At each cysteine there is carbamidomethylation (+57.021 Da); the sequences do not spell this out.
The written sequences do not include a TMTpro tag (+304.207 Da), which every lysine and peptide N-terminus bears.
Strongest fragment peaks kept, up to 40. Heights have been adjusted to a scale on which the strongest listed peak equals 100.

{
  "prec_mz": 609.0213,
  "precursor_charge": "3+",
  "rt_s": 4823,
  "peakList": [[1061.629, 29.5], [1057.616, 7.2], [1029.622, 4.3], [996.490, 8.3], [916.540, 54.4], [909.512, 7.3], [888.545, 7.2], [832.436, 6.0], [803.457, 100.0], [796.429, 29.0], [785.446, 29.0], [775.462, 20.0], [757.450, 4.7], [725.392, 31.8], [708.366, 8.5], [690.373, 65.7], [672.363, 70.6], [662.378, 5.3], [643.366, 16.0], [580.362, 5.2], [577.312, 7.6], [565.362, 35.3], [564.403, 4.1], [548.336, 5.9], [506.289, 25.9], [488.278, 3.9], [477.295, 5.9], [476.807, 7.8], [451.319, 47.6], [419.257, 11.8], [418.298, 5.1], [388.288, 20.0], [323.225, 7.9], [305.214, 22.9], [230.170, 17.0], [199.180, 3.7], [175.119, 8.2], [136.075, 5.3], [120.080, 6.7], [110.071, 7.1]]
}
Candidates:
#1 NSPSLLIACNK | confident
Mods: only the fixed ones
Chemical formula: C67[13C]14H139N17[15N]4O23S
Calculated monoisotopic mass: 1824.0424 Da
Error: -0.2 ppm
Share of listed intensity explained: 76%
Backbone bonds with an ion: 9 of 10
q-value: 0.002
Protein match: Signal recognition particle receptor subunit beta (Srprb, P47758)
Taxon: Mus musculus
Neutral mass: 1824.042 Da
Order taken from the database: P3-S4
Interpreted peaks:
- b5, 803.46
- b4-H2O, 672.36
- b4, 690.37
- b6, 916.54
- y1, 451.32
- y2, 565.36
- y3, 725.39
- y4, 796.43
- b5-H2O, 785.45
- b2, 506.29
- cleaved tag, 305.21
- a5, 775.46
- b1, 419.26
- y3-NH3, 708.37
- y5, 909.51
- a6, 888.55
- y2-NH3, 548.34
- a4, 662.38
- b7, 1029.62
- b2-H2O, 488.28

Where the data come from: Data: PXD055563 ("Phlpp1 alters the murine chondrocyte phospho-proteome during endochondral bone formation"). organism=Mus musculus. Digestion was done with trypsin. The experiment used Orbitrap Fusion Lumos as its mass spectrometer.